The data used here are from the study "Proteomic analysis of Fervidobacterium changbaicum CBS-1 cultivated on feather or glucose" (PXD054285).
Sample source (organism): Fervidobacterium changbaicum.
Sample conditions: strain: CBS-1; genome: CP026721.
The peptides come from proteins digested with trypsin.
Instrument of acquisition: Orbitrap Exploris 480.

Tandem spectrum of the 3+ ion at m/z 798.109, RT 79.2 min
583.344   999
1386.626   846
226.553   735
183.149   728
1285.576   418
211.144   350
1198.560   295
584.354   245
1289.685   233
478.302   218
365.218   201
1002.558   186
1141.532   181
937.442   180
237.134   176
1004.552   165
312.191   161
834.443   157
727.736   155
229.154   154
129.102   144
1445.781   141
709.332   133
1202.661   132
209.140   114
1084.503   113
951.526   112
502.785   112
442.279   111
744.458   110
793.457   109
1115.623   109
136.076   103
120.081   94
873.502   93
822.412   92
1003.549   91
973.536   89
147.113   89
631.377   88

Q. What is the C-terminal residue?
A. Lysine (K).

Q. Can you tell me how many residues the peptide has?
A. Peptide length = 22 residues.

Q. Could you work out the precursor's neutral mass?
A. Applying (m/z − 1.00728) × 3 yields 2391.305 Da.

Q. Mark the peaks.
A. 147.113 (y1 +K), 631.377 (y5), 744.458 (y6 +L), 873.502 (y7 +Q[Deamidated]), 1002.558 (y8 +E), 1115.623 (y9 +L), 1202.661 (y10 +S), 1289.685 (y11 +S), 1445.781 (y13 +GV), 727.736 (y20^3), 834.443 (b8), 1004.552 (b10 +LG), 502.785 (b10^2), 129.102 (y1-18)

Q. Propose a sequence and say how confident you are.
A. NPHVSSVILGVSSLEQ[Deamidated]LKENIK
ID confidence: confident
Other candidates: none close